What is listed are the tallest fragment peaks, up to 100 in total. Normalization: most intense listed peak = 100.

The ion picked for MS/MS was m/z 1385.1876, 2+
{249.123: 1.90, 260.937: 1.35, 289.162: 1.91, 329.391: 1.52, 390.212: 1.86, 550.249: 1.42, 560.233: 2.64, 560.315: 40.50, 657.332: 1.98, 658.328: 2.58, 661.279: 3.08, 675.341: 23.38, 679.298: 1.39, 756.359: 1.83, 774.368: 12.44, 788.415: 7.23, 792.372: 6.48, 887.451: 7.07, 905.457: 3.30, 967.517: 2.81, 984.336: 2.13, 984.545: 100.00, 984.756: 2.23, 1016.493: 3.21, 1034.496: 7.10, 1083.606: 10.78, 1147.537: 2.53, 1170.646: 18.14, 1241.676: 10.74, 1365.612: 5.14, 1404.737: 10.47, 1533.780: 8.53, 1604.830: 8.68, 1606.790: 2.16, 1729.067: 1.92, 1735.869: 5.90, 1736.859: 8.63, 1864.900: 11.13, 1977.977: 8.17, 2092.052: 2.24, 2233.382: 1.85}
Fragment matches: 249.123: b2; 289.162: y2; 390.212: y3; 560.233: b5-H2O; 560.315: y5; 657.332: y6-H2O; 658.328: y6-NH3; 661.279: b6-H2O; 675.341: y6; 679.298: b6; 774.368: b7-H2O; 788.415: y7; 792.372: b7; 887.451: b8-H2O; 905.457: b8; 967.517: y9-NH3; 984.545: y9; 1016.493: b9-H2O; 1034.496: b9; 1083.606: y10; 1147.537: b10-H2O; 1170.646: y11; 1241.676: y12; 1365.612: b12; 1404.737: y13; 1533.780: y14; 1604.830: y15; 1735.869: y16; 1736.859: y16+i; 1864.900: y17; 1977.977: y18
Sequences that fit:
1. TFEEATLLEMAEYASVPVIN(deam)GLTNR (confident, 99%)
Molecular formula: C122H193N29O42S
Error: +1.0 ppm
Share of listed intensity explained: 95%
Bond coverage: 17 of 24
Protein match: Ornithine carbamoyltransferase (argF, A1B3N7)
Stretches of unproven order: T1-F2, E3-T6, P17-V18, G21-L22, N24-R25

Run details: The sample is from Paracoccus denitrificans SD1. Sample conditions: material: cells. The peptides result from digestion with trypsin. Fragmentation: HCD; instrument: Orbitrap Exploris 480.